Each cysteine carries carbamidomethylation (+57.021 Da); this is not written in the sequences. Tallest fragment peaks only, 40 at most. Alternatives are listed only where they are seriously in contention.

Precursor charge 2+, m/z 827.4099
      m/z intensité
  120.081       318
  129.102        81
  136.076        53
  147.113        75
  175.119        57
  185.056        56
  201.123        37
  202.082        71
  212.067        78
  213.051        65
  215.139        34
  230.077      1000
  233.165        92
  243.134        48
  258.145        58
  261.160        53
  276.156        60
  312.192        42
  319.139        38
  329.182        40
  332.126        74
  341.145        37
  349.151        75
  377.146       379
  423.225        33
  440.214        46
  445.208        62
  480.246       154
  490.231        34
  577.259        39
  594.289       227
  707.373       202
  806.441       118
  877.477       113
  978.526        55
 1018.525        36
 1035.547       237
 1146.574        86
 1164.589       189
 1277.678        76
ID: DNFLEGTAVINGFEK
Conf.: 99%
Modified residues: none
Theoretical neutral mass: 1652.8046 Da
Error: +0.4 ppm
Intensity explained: 90%
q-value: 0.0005
Residues the ladder does not order: D1-N2
Annotated peaks:
y1 147.113
y2 276.156
y3 423.225
y4 480.246
y5 594.289
y6 707.373
y7 806.441
y8 877.477
y9 978.526
y10 1035.547
y11 1164.589
y12 1277.678
b2 230.077
b3 377.146
b4 490.231
y1-H2O 129.102
y2-H2O 258.145
y5-NH3 577.259
y10-NH3 1018.525
y11-H2O 1146.574
b2-H2O 212.067
b2-NH3 213.051
a2 202.082
a3 349.151
internal LE-CO 215.139
internal FL-CO 233.165
internal LE 243.134
internal FL 261.160
internal NGF 319.139
internal GTAV 329.182
Imm-F 120.081

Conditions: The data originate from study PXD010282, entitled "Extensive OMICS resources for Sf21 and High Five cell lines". Species listed for the study: Spodoptera frugiperda and Trichoplusia ni. Experimental condition: strain: Sf21; material: cells; extract: tryptic peptides, high pH reversed-phase prefractionated; method: MaxQuant Andromeda peak list, HCD FTMS. Proteins were digested with trypsin. Where isotope peaks gave a fragment's charge, it was converted to its singly charged m/z.